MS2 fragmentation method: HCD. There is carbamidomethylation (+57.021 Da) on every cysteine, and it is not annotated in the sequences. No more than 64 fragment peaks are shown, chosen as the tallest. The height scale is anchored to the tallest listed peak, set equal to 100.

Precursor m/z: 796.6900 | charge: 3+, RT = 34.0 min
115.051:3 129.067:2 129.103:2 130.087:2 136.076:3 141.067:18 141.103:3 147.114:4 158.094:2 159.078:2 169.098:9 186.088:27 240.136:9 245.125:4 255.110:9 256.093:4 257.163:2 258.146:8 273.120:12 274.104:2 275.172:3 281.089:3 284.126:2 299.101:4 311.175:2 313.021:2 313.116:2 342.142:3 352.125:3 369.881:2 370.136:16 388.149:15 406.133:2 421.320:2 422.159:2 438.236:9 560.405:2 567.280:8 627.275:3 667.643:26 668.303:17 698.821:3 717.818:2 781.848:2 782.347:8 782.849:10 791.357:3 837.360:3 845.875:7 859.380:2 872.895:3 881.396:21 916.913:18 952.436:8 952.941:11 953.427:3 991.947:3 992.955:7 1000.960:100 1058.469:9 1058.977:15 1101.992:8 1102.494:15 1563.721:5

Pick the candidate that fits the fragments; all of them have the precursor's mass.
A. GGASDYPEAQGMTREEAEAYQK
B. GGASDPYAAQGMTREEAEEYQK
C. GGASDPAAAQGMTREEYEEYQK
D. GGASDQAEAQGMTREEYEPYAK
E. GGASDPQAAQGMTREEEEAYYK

C

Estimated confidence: very high
Labelled peaks:
| m/z | ion |
|---|---|
| 115.051 | b2 |
| 129.067 | internal-GA |
| 129.103 | y1-H2O |
| 130.087 | y1-NH3 |
| 136.076 | imm(Y) |
| 141.067 | internal-AS-H2O |
| 141.103 | internal-PA-CO |
| 147.114 | y1 |
| 158.094 | a3 |
| 159.078 | internal-AS |
| 169.098 | internal-PA |
| 186.088 | b3 |
| 240.136 | internal-PAA |
| 245.125 | a4 |
| 255.110 | b4-H2O |
| 256.093 | internal-ASD-H2O |
| 257.163 | y2-H2O |
| 258.146 | y2-NH3 |
| 273.120 | b4 |
| 274.104 | internal-ASD |
| 275.172 | y2 |
| 284.126 | internal-DPA |
| 311.175 | internal-PAAA |
| 370.136 | b5-H2O |
| 388.149 | b5 |
| 422.159 | internal-EEY |
| 438.236 | y3 |
| 567.280 | y4 |
| 627.275 | b8 |
| 781.848 | y12(2+) |
| 837.360 | y13-NH3(2+) |
| 845.875 | y13(2+) |
| 859.380 | y6 |
| 881.396 | y14(2+) |
| 916.913 | y15(2+) |
| 952.436 | y16(2+) |
| 952.941 | y16(2+) iso1 |
| 991.947 | y17-H2O(2+) |
| 1000.960 | y17(2+) |
| 1058.469 | y18(2+) |
| 1058.977 | y18(2+) iso1 |
| 1101.992 | y19(2+) |
| 1102.494 | y19(2+) iso1 |